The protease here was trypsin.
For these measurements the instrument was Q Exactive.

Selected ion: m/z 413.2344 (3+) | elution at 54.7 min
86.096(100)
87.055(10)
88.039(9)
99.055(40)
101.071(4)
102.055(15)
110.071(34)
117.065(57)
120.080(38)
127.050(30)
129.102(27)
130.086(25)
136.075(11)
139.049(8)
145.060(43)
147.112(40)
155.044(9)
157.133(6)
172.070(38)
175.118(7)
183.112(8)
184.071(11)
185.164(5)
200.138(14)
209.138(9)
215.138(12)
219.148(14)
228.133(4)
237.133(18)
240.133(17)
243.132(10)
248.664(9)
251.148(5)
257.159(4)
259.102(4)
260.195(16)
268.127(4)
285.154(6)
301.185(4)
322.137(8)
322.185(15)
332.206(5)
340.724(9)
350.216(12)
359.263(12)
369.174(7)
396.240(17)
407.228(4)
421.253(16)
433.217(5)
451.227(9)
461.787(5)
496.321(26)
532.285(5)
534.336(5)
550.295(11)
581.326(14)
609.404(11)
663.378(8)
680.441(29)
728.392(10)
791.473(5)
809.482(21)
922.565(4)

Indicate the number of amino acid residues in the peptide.
The peptide has 12 residues.

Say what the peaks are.
y1 +K (147.112), y2 +I (260.195), y3 +V (359.263), y4 +H (496.321), y4++ (248.664), y5 +I (609.404), y6 +A (680.441), y6++ (340.724), y7 +E (809.482), y8 +L (922.565), y8++ (461.787), b2 +GS (145.060), y1-H2O (129.102), y1-NH3 (130.086), y7-H2O (791.473), y7-H2O++ (396.240), b2-H2O (127.050), b3-H2O (184.071), a2 (117.065), precursor-H2O+++ (407.228), GN internal (172.070), NL-CO internal (200.138), HV-CO internal (209.138), LE-CO internal (215.138), NL internal (228.133), HV internal (237.133), LE internal (243.132), IH internal (251.148), SGN internal (259.102), GNL internal (285.154), AIH internal (322.185), IHV internal (350.216), AIHV internal (421.253), EAIH internal (451.227), immonium L/I (86.096), immonium N (87.055), immonium E (102.055), immonium H (110.071)

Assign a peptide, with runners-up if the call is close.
{"GSGNLEAIHVIK": "99%"}

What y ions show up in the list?
y1, y2, y3, y4, y5, y6, y7 and y8.

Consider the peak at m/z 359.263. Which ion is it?
Ion y3 is the peak at m/z 359.263: the last 3 residues (VIK), charge 1+.

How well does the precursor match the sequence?
By calculation the m/z is 413.2348, which means an error of -1.0 ppm.

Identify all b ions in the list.
b2.